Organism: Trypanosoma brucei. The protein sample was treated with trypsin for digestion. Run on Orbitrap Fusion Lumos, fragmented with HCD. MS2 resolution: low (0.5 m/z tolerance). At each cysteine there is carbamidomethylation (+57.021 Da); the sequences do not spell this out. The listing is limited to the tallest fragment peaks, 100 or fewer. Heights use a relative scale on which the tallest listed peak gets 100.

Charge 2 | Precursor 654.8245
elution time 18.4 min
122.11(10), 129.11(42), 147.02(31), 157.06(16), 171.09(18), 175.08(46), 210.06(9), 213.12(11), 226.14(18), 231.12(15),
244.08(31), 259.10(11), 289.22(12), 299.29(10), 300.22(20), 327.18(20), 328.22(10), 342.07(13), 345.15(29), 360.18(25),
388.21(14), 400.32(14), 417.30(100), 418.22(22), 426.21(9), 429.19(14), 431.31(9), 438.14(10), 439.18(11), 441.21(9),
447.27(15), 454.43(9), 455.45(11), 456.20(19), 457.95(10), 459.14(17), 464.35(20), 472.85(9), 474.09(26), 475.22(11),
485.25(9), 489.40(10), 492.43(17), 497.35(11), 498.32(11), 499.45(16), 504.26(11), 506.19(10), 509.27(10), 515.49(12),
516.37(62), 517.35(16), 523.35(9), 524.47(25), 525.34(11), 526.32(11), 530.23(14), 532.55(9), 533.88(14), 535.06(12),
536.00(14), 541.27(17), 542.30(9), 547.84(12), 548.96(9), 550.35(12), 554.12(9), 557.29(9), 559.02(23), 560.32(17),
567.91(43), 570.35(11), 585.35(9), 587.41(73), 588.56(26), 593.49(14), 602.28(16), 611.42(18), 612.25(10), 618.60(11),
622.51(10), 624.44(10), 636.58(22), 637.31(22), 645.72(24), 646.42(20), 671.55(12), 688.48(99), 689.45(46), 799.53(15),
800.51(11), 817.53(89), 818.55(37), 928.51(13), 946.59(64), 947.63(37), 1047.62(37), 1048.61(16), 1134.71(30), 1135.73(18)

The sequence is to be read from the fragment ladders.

A neutral mass of 1307.634 Da follows from the precursor at m/z 654.8245 with charge 2+.

y ladder as read from the C-terminus, with water plus a proton (19.018) as the base:
y(n) 360.18: +341.16 = an open gap
y(n) 417.30: +57.12 = G
y(n) 516.37: +99.07 = V
y(n) 587.41: +71.04 = A
y(n) 688.48: +101.07 = T
y(n) 817.53: +129.05 = E
y(n) 946.59: +129.06 = E
y(n) 1047.62: +101.03 = T
y(n) 1134.71: +87.09 = S
Gap between the last y ion and the whole peptide (MH+): 173.93 = a gap consistent with S + S

So far the sequence reads (173.93 Da)STEETAVG(341.16 Da), with masses in place of the unread parts.

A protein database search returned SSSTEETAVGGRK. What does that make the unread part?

SS accounts for the 173.93 gap (calc. 174.064).
GRK accounts for the 341.16 gap (calc. 341.218).
Its calculated mass is 1307.632 Da, and the precursor gives 1307.634.

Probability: 99%
Assignments: 360.18 -> y3 +GRK | 417.30 -> y4 +G | 516.37 -> y5 +V | 587.41 -> y6 +A | 688.48 -> y7 +T | 817.53 -> y8 +E | 946.59 -> y9 +E | 1047.62 -> y10 +T | 524.47 -> y10++ | 1134.71 -> y11 +S | 567.91 -> y11++ | 611.42 -> y12++ +S | 175.08 -> b2 +SS | 129.11 -> y1-H2O | 570.35 -> y6-NH3 | 799.53 -> y8-H2O | 928.51 -> y9-H2O | 157.06 -> b2-H2O | 244.08 -> b3-H2O | 345.15 -> b4-H2O | 147.02 -> a2 or y1 | 400.32 -> y4-NH3 or y8-H2O++ | 418.22 -> y4 iso1 | 517.35 -> y5 iso1 | 588.56 -> y6 iso1 | 689.45 -> y7 iso1 | 818.55 -> y8 iso1 | 947.63 -> y9 iso1 | 1048.61 -> y10 iso1 | 1135.73 -> y11 iso1